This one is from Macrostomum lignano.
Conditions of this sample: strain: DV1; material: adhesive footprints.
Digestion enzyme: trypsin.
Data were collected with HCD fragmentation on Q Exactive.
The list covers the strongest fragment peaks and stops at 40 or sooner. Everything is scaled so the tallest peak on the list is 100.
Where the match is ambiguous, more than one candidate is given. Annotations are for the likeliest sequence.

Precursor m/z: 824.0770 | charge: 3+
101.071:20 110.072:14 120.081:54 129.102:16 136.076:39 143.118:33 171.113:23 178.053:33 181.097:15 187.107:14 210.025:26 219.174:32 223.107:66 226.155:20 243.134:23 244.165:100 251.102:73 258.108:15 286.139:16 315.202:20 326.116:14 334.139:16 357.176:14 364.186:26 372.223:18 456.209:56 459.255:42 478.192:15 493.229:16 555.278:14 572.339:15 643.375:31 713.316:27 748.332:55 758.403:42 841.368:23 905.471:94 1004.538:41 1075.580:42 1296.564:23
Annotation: 101.071 (immonium Q); 120.081 (immonium F); 129.102 (y1-18); 136.076 (immonium Y); 143.118 (internal VA-28); 171.113 (internal VA); 223.107 (a2); 226.155 (y2-18); 243.134 (internal IE); 244.165 (y2); 251.102 (b2); 258.108 (internal AAD); 286.139 (internal ADV); 315.202 (y3); 334.139 (internal FDA); 357.176 (internal AADV); 364.186 (b3); 372.223 (y4); 456.209 (internal PTAAD); 459.255 (y5); 478.192 (internal EGYQ); 493.229 (b4); 555.278 (internal PTAADV); 572.339 (y6); 643.375 (y7); 713.316 (b6); 758.403 (y8); 841.368 (b7); 905.471 (y9); 1004.538 (y10); 1075.580 (y11); 1296.564 (b12)
Candidate: SYIEGYQPTAADVAVFDALSGAPK
Estimated confidence: near certain, 99%
Molecular formula: C112H168N26O37
Monoisotopic mass: 2469.2064 Da
Intensity explained: 84%
Neutral mass: 2469.209 Da